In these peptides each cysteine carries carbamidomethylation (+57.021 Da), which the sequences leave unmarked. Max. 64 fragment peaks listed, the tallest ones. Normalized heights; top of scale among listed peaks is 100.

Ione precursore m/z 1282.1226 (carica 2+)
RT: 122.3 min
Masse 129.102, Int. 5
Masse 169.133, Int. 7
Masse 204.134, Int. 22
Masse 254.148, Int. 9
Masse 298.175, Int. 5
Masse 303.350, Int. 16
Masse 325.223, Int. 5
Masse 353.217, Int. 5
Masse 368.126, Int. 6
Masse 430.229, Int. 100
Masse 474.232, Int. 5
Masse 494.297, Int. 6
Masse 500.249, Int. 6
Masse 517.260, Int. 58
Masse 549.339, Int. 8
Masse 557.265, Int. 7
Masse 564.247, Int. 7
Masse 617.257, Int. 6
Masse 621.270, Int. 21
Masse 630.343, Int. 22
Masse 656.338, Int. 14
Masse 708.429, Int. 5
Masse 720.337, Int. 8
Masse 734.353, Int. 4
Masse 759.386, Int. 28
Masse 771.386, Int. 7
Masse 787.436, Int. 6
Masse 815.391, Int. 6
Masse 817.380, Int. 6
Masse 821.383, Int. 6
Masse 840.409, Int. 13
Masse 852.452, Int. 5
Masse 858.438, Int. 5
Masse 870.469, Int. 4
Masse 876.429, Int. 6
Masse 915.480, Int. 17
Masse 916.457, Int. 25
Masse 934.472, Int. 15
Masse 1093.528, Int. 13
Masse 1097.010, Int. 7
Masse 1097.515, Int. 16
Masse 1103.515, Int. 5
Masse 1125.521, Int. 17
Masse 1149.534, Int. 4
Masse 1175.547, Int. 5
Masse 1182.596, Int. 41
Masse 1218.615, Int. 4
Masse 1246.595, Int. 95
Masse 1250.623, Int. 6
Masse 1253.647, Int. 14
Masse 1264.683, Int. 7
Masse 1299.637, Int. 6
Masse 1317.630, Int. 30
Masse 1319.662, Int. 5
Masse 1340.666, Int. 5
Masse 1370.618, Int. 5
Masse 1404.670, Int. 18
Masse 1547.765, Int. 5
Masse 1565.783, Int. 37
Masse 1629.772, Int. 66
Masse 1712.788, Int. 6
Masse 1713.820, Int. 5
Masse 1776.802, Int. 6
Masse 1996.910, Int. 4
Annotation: 204.13 (y2 +GK) | 430.23 (y4 +PE) | 517.26 (y5 +S) | 630.34 (y6 +L) | 759.39 (y7 +E) | 915.48 (y9 +GV) | 1149.53 (y11 +SM[Oxidation]) | 1404.67 (y14 +SAP) | 1629.77 (y16 +PQ) | 815.39 (y16++) | 1776.80 (y17 +M[Oxidation]) | 1996.91 (y19 +GY) | 1097.01 (y21++ +PV) | 1125.52 (y22++ +G) | 787.44 (b8) | 934.47 (b9 +M[Oxidation]) | 1246.60 (b12 +PQS) | 1317.63 (b13 +A) | 129.10 (y1-H2O) | 1182.60 (y12-CH4SO) | 1340.67 (y14-CH4SO) | 1565.78 (y16-CH4SO) | 1093.53 (y22-CH4SO++) | 353.22 (b4-H2O) | 549.34 (b6-H2O) | 870.47 (b9-CH4SO) | 916.46 (b9-H2O) | 1253.65 (b13-CH4SO) | 1299.64 (b13-H2O) | 1218.62 (a12) | 254.15 (internal VGP) | 298.18 (internal LSP) | 368.13 (internal GYM[Oxidation]) | 564.25 (internal PVGYM[Oxidation]) | 617.26 (internal PSM[Oxidation]GVE) | 1097.52 (y21++ M+1)
First choice: ITVGPVGYM[Oxidation]PQSAPSM[Oxidation]GVELSPEGK (99%)
Molecular formula: C111H179N27O38S2 | Calculated mass: 2562.2346 Da | Intensity explained: 79% | Backbone bonds with an ion: 15 of 24 | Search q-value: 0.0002 | Neutral mass: 2562.231 Da | Order taken from the database: I1-V3, P5-V6, G7-Y8, P10-Q11, S15-M16, G17-V18, P22-E23, G24-K25

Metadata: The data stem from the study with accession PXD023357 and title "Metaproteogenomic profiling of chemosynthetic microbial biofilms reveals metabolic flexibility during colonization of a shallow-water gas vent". Sample details: organism: microbial mat metagenome (Epsilon- and Gammaproteobacteria); material: filamentous microbial biofilm; setting: shallow-water marine gas vent, about 3 m depth; extract: total protein, Laemmli buffer and urea, in-gel trypsin digest; method: label-free nanoLC-MS/MS, C18, Q Exactive HF, data-dependent acquisition. Proteins were digested with trypsin.